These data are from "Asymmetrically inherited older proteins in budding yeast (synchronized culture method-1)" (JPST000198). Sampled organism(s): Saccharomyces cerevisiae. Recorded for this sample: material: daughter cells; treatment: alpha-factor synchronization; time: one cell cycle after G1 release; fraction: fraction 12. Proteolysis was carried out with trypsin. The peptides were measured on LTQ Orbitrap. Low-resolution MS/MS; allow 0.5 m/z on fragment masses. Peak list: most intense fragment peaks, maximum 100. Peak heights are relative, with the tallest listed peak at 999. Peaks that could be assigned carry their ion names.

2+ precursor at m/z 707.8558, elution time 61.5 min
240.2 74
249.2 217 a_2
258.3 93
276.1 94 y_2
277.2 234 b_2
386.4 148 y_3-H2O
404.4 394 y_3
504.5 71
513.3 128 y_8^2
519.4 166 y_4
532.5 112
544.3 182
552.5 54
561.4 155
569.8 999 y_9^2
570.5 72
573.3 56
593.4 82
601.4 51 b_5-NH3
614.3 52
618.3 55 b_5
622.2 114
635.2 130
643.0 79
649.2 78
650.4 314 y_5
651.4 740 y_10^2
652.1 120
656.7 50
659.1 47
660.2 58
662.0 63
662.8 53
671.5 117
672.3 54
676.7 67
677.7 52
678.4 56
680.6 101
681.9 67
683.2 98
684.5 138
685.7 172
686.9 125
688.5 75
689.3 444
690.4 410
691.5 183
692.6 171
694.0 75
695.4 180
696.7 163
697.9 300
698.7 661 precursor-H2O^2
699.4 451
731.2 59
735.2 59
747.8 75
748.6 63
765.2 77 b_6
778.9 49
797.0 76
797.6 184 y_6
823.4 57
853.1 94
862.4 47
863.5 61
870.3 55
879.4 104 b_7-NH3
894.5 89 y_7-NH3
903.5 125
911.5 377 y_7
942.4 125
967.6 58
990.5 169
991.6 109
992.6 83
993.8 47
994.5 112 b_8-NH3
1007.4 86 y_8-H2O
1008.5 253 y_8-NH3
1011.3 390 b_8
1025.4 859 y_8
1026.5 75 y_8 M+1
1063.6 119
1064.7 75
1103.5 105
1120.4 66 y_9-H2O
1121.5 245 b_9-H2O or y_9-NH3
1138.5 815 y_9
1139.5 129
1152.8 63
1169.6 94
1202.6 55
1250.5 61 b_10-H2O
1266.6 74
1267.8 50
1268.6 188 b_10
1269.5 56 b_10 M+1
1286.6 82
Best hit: IYINNFMDKEK
Match confidence: 99%
Other possibilities: n/a
Mods: none; Calculated monoisotopic mass: 1413.6962 Da; Error: +0.6 ppm; Explained intensity: 52%